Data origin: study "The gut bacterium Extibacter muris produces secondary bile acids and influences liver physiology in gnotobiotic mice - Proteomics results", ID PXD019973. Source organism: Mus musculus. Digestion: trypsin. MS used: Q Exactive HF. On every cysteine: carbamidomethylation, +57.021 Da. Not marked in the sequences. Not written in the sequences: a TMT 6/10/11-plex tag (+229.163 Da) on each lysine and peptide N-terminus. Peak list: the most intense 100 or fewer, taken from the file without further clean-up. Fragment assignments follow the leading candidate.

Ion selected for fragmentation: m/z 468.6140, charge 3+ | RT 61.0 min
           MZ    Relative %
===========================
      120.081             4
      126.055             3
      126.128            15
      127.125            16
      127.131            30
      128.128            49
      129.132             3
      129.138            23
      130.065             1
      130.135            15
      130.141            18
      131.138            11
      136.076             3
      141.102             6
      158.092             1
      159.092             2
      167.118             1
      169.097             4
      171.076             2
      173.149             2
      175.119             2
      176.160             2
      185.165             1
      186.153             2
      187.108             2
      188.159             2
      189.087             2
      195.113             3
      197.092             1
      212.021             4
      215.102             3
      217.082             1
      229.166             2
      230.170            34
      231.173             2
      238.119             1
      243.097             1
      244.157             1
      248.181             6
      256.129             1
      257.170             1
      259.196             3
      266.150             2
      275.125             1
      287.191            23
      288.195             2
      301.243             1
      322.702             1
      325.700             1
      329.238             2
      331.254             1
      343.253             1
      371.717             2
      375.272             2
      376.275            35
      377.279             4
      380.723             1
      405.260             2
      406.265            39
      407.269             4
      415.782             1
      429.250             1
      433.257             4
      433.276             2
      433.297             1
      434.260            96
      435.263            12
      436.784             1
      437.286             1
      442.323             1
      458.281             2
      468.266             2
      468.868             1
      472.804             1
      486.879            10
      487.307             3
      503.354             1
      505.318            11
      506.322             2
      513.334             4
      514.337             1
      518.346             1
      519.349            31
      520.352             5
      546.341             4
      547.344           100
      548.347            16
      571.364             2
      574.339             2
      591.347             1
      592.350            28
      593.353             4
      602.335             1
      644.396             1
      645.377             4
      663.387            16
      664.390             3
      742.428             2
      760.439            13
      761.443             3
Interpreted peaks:
| m/z | ion |
|---|---|
| 376.28 | y1 |
| 505.32 | y2 |
| 592.35 | y3 |
| 663.39 | y4 |
| 760.44 | y5 |
| 380.72 | y5(2+) |
| 429.25 | y6(2+) |
| 287.19 | b1 |
| 434.26 | b2 |
| 547.34 | b3 |
| 644.40 | b4 |
| 487.31 | y2-18 |
| 244.16 | y2-18(2+) |
| 574.34 | y3-18 |
| 645.38 | y4-18 |
| 742.43 | y5-18 |
| 371.72 | y5-18(2+) |
| 259.20 | a1 |
| 406.27 | a2 |
| 519.35 | a3 |
| 141.10 | int(PA-28) |
| 167.12 | int(PP-28) |
| 169.10 | int(PA) |
| 189.09 | int(SE-28) |
| 195.11 | int(PP) |
| 217.08 | int(SE) |
| 238.12 | int(PAS-18) |
| 256.13 | int(PAS) |
| 266.15 | int(PPA) |
| 120.08 | immonium F |
| 230.17 | tag ion |
| 126.13 | reporter |
| 127.13 | reporter |
| 127.13 | reporter |
| 128.13 | reporter |
| 129.13 | reporter |
| 129.14 | reporter |
| 130.14 | reporter |
| 130.14 | reporter |
| 131.14 | reporter |
| 231.17 | tag ion isotope |
| 288.20 | b1 isotope |
| 377.28 | y1 isotope |
| 407.27 | a2 isotope |
| 435.26 | b2 isotope |
| 506.32 | y2 isotope |
| 520.35 | a3 isotope |
| 548.35 | b3 isotope |
| 593.35 | y3 isotope |
| 664.39 | y4 isotope |
| 761.44 | y5 isotope |
Assignment: GFLPPASEK
Reliability: confident, 99%
Modifications: only the fixed ones; Calculated mass: 1402.8226 Da; Mass error: -1.7 ppm; Explained intensity: 88%; Backbone bonds with an ion: 8 of 8; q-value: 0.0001; Residues whose order the peaks leave open: none